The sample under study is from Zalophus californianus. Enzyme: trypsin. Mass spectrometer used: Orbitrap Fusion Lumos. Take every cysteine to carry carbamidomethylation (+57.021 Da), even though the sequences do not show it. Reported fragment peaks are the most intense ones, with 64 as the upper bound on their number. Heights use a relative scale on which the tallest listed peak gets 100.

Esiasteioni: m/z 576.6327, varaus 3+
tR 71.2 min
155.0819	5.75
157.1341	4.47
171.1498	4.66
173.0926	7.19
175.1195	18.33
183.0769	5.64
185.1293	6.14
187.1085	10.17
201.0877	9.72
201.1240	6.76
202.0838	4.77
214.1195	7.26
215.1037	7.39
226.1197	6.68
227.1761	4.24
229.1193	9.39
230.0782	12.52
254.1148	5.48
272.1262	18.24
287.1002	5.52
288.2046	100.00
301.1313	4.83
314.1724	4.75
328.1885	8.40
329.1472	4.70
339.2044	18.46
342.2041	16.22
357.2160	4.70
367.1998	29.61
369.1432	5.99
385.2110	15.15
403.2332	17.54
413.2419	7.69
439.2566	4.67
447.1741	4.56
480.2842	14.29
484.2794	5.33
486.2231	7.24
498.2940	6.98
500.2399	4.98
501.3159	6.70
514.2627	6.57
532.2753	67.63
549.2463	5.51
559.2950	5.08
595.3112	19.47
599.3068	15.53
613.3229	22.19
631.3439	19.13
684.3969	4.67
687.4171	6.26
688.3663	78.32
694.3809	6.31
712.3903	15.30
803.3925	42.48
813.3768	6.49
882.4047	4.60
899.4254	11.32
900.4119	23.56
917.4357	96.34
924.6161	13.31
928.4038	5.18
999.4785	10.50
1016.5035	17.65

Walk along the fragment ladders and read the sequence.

From precursor m/z 576.6327 and charge 3+, the neutral mass comes to 1726.876 Da.

Series: y; read from: C-terminus; start: water plus a proton (19.018):
y1 175.1195: +156.1017 = R
y2 288.2046: +113.0851 = L/I
y3 403.2332: +115.0286 = D
y4 532.2753: +129.0421 = E
y5 631.3439: +99.0686 = V
y6 688.3663: +57.0224 = G
y7 803.3925: +115.0262 = D
y8 917.4357: +114.0432 = N
y9 1016.5035: +99.0678 = V
Last y ion to whole peptide (MH+): 711.38 = unidentified residues

Here is the b series, read from the N-terminus and starting from a proton (1.007):
b2 201.0877: +200.0804 = a mass that would fit A + E
b3 272.1262: +71.0385 = A
b4 385.2110: +113.0848 = L/I
b5 498.2940: +113.0830 = L/I
b6 613.3229: +115.0289 = D
b7 712.3903: +99.0674 = V

From these steps alone: <200.0804>ALLDVVNDGVEDLR. Read L as L or I.

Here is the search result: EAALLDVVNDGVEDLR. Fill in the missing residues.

EA weighs 200.080, for the gap of 200.0804.
The peptide's calculated mass is 1726.874 Da.

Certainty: confident
Annotated peaks:
- 175.12: y(1)
- 288.20: y(2)
- 403.23: y(3)
- 532.28: y(4)
- 631.34: y(5)
- 688.37: y(6)
- 803.39: y(7)
- 917.44: y(8)
- 1016.50: y(9)
- 201.09: b(2)
- 272.13: b(3)
- 385.21: b(4)
- 498.29: b(5)
- 613.32: b(6)
- 712.39: b(7)
- 514.26: y(4)-H2O
- 899.43: y(8)-H2O
- 900.41: y(8)-NH3
- 999.48: y(9)-NH3
- 500.24: y(9)-NH3^2+
- 183.08: b(2)-H2O
- 254.11: b(3)-H2O
- 367.20: b(4)-H2O
- 480.28: b(5)-H2O
- 595.31: b(6)-H2O
- 694.38: b(7)-H2O
- 173.09: a(2)
- 357.22: a(4)
- 684.40: a(7)
- 157.13: internal AL-CO
- 185.13: internal AL
- 187.11: internal DV-CO
- 201.12: internal LD-CO
- 202.08: internal ND-CO
- 214.12: internal VN
- 215.10: internal DV
- 227.18: internal LL
- 229.12: internal LD
- 230.08: internal ND
- 287.10: internal NDG
- 314.17: internal DVV
- 328.19: internal LDV
- 329.15: internal VND
- 342.20: internal LLD
- 413.24: internal ALLD